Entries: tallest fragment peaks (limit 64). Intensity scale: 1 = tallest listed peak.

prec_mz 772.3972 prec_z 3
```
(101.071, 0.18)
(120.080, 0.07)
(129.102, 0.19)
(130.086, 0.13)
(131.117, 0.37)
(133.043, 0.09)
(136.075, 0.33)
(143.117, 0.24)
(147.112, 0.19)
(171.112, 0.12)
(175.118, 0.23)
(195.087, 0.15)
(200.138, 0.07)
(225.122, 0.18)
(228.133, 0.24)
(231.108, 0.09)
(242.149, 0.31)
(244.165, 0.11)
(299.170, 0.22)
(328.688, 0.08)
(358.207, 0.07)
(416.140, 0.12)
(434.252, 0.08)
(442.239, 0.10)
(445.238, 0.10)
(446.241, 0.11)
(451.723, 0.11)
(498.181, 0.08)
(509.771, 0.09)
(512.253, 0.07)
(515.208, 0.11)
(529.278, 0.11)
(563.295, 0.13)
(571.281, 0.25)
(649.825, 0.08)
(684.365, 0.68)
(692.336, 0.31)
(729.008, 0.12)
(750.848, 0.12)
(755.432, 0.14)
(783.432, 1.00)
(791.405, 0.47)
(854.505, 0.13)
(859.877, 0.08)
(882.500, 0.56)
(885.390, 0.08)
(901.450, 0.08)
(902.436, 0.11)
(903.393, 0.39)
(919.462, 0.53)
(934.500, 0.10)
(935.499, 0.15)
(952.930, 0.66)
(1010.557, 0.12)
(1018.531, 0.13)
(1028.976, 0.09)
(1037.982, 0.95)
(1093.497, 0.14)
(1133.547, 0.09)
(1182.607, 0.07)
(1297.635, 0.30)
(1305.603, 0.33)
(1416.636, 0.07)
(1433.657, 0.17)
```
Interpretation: GRLDEIVVQGDDVQVEEMRK (prob. 0.99)
Mods: none
Elemental formula: C96H163N29O35S
Theoretical neutral mass: 2314.1587 Da
Mass error: +4.8 ppm
Bond coverage: 14 of 19
Neutral mass: 2314.170 Da
Peak identities: 147.112: y(1) | 434.252: y(3) | 563.295: y(4) | 692.336: y(5) | 791.405: y(6) | 919.462: y(7) | 1018.531: y(8) | 509.771: y(8)^2+ | 1133.547: y(9) | 1305.603: y(11) | 1433.657: y(12) | 442.239: b(4) | 571.281: b(5) | 684.365: b(6) | 783.432: b(7) | 882.500: b(8) | 1010.557: b(9) | 1182.607: b(11) | 1297.635: b(12) | 129.102: y(1)-18 | 130.086: y(1)-17 | 901.450: y(7)-18 | 902.436: y(7)-17 | 451.723: y(7)-17^2+ | 1416.636: y(12)-17 | 755.432: a(7) | 854.505: a(8) | 200.138: int(VQ-28) | 228.133: int(VQ) | 416.140: int(QGDD) | 101.071: imm Q

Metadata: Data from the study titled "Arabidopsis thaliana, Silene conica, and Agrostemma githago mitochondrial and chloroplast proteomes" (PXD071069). Conditions of this sample: organism: Arabidopsis thaliana; strain: Col-0; material: purified chloroplasts from rosette leaves; time: about 9 weeks after sowing; medium: potting mix, short day (10 h light); extract: PreOmics iST lysis, S-trap tryptic digest. Cleaved with trypsin. The instrument was Q Exactive HF, and the fragmentation method was HCD.